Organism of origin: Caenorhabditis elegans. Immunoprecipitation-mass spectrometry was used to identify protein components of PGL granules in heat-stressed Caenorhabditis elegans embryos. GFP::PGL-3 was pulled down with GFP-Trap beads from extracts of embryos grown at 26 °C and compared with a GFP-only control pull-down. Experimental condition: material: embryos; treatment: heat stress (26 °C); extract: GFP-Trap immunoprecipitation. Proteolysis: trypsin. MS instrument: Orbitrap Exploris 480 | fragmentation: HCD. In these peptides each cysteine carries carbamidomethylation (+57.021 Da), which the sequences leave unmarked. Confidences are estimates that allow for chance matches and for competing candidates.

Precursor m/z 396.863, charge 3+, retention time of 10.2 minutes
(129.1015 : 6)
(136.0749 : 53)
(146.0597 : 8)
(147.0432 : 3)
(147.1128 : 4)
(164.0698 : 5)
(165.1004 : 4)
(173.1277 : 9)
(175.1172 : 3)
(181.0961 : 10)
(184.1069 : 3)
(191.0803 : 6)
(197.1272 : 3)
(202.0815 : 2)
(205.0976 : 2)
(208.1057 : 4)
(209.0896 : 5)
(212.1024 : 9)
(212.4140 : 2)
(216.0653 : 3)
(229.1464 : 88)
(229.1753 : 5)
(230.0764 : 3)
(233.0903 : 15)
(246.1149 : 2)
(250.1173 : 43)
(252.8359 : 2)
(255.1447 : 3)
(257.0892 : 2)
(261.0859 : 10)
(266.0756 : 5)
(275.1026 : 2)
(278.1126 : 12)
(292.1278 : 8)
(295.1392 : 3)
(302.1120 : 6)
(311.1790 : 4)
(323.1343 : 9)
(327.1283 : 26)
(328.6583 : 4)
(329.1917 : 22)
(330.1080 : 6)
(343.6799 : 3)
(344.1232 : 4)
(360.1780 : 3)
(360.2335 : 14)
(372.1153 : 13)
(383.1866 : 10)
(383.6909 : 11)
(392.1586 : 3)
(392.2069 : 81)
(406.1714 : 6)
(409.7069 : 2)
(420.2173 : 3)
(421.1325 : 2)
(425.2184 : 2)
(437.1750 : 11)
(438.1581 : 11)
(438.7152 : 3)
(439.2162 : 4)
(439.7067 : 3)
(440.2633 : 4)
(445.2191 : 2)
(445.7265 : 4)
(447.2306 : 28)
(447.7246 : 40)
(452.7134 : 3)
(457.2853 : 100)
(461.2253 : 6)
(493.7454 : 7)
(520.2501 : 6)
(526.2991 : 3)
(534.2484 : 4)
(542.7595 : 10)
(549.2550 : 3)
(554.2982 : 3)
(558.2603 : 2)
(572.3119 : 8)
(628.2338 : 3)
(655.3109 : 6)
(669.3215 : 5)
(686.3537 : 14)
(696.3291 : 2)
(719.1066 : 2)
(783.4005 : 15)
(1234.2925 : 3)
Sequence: NYQPNDPGRK
Match confidence: firm, 99%
Modified residues: none
Chemical formula: C50H77N17O17
Calculated mass: 1187.5683 Da
Bond coverage: 7 of 9
Protein match: Dynamin (dyn-1, P39055)
Residues: 318-327
Species: Caenorhabditis elegans
Observed mass: 1187.567 Da
Order taken from the database: N1-Y2, G8-R9
Identified fragments: 147.1128 (y1); 360.2335 (y3); 457.2853 (y4); 229.1464 (y4++); 572.3119 (y5); 686.3537 (y6); 343.6799 (y6++); 783.4005 (y7); 392.2069 (y7++); 278.1126 (b2); 406.1714 (b3); 129.1015 (y1-H2O); 440.2633 (y4-NH3); 554.2982 (y5-H2O); 669.3215 (y6-NH3); 383.6909 (y7-NH3++); 447.2306 (y8-H2O++); 447.7246 (y8-NH3++); 261.0859 (b2-NH3); 250.1173 (a2); 184.1069 (int(PN-CO)); 202.0815 (int(ND-CO)); 212.1024 (int(PN)); 230.0764 (int(ND)); 292.1278 (int(YQ)); 311.1790 (int(PGR)); 327.1283 (int(PND)); 136.0749 (immonium Y)